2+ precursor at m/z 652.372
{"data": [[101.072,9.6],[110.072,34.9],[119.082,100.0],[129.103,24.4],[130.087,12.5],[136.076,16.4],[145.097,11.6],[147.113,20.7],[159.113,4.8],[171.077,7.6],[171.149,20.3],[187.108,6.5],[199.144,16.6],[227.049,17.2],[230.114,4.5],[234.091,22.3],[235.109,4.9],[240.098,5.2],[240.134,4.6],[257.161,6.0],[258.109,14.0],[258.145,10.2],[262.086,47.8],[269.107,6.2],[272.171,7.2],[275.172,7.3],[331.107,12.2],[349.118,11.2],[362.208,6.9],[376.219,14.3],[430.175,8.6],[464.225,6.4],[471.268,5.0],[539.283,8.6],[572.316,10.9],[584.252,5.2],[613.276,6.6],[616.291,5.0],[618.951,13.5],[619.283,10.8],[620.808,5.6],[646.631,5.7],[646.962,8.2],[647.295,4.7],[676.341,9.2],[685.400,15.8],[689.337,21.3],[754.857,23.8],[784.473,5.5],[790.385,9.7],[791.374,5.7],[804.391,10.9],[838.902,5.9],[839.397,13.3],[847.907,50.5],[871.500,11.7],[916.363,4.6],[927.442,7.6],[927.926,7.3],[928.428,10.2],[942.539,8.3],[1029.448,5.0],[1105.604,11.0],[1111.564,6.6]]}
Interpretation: VVYASVLTAQPR
Chance of being right: 99%
PTMs: none | Elemental formula: C59H98N16O17 | Theoretical neutral mass: 1302.7296 Da | Intensity explained: 17% | Observed mass: 1302.729 Da | Stretches of unproven order: A9-Q10, P11-R12
Explained peaks:
272.171 → y2+
471.268 → y4+
572.316 → y5+
685.400 → y6+
784.473 → y7+
871.500 → y8+
942.539 → y9+
1105.604 → y10+
199.144 → b2+
362.208 → b3+
171.149 → a2+
101.072 → imm Q
136.076 → imm Y

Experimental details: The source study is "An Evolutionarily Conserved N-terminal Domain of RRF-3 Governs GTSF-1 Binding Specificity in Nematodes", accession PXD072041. Species listed for the study: Caenorhabditis briggsae and Pristionchus pacificus. Sample details: material: whole animals (gravid adults); genotype: wild type; treatment: IgG control (rabbit IgG); time: adult; extract: immunoprecipitation. The digest was prepared with trypsin. Mass spectrometer: Q Exactive Plus. Fragmentation method: HCD.